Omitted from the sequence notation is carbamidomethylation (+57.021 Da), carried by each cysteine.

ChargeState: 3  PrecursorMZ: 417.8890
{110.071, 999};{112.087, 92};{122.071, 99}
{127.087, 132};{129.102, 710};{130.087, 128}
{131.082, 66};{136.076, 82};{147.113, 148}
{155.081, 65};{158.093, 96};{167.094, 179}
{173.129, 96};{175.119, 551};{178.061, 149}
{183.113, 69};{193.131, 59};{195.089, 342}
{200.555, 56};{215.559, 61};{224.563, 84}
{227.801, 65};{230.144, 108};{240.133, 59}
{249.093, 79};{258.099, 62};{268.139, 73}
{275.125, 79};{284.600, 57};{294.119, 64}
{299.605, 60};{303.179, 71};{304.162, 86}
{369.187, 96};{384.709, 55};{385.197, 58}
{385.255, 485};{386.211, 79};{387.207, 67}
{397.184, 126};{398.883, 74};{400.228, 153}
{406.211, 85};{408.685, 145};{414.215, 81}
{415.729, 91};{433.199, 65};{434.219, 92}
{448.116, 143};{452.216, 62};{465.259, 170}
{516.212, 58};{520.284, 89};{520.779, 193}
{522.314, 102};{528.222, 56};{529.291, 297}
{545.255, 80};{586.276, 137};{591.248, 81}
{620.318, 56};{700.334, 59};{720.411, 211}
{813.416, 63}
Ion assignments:
m/z 175.12: y1
m/z 230.14: y3²⁺
m/z 415.73: y6²⁺
m/z 465.26: y7²⁺
m/z 529.29: y8²⁺
m/z 398.88: y9³⁺
m/z 195.09: b2
m/z 158.09: y1-NH3
m/z 700.33: y5-NH3
m/z 813.42: y6-NH3
m/z 520.28: y8-H2O²⁺
m/z 520.78: y8-NH3²⁺
m/z 452.22: b8-H2O²⁺
m/z 167.09: a2
m/z 110.07: immonium H
m/z 112.09: immonium R-NH3
Assignment: GHQVIEEQRR [0.99]
Modified residues: none
Formula: C51H86N20O17
Precursor error: -2.2 ppm
Protein match: Pleckstrin homology-like domain family B member 1 (Phldb1, Q6PDH0)
Species: Mus musculus
Measured neutral mass: 1250.645 Da

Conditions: The sample is from Mus musculus. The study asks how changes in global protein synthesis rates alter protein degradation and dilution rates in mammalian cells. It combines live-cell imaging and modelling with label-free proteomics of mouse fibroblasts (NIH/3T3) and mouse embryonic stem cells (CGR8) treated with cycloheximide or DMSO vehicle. For digestion, trypsin was used. Tandem mass spectra were obtained on Orbitrap Exploris 480 by means of HCD fragmentation.